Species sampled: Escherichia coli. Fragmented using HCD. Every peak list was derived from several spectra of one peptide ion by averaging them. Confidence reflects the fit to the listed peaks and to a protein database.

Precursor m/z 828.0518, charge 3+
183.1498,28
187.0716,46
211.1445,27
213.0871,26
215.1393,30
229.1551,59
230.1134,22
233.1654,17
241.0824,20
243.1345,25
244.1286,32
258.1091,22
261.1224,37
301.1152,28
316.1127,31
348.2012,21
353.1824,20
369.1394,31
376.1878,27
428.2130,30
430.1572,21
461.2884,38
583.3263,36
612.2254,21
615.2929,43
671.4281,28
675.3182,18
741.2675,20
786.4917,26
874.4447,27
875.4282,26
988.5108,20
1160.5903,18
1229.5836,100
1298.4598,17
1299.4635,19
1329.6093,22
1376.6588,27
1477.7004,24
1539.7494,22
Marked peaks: 874.4447 y7 | 1229.5836 y10 | 615.2929 y10^2+ | 1376.6588 y11 | 1477.7004 y12 | 301.1152 b3 | 430.1572 b4 | 316.1127 internal GEE | 428.2130 internal AENL
Interpretation: (+43.01)-AGEEFTIDVTFPEEYHAENLK, probability 0.90
Elemental formula: C111H160N26O39
Theoretical neutral mass: 2481.1336 Da
Explained intensity: 29%
From protein: Trigger factor (tig, P0A850)
Protein positions: 207-227
Protein's organism: Escherichia coli
Order not shown by the fragments: A1-E3, F5-V9, P12-E14, Y15-K21